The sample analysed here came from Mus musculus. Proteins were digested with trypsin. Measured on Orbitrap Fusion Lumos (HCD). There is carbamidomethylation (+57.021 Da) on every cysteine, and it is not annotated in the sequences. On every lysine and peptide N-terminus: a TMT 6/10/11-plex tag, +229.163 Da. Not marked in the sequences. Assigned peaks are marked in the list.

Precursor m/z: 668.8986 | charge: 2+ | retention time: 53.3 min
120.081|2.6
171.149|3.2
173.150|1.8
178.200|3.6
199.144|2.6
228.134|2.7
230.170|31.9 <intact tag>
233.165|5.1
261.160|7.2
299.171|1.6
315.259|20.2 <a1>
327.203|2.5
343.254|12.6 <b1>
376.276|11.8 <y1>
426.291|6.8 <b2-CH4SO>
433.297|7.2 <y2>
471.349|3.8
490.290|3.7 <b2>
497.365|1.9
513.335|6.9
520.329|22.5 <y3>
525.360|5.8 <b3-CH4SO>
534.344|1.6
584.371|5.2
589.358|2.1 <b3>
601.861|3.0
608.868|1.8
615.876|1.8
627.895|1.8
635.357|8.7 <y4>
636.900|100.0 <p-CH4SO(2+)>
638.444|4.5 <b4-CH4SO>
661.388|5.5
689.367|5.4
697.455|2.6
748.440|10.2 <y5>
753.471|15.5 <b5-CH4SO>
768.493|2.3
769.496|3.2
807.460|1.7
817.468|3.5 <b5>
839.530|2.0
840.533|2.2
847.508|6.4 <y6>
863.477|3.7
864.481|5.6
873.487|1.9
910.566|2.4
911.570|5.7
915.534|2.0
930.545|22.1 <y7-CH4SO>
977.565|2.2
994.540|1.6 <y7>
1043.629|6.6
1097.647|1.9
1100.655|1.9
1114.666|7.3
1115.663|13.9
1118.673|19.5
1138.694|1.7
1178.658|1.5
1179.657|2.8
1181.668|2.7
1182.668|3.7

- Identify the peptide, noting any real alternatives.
  1) IM(+15.99)VLDSGK | near certain, 99%

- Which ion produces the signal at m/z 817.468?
  The peak at m/z 817.468 is assigned to b5, which represents the first 5 residues (IMVLD), charge 1+.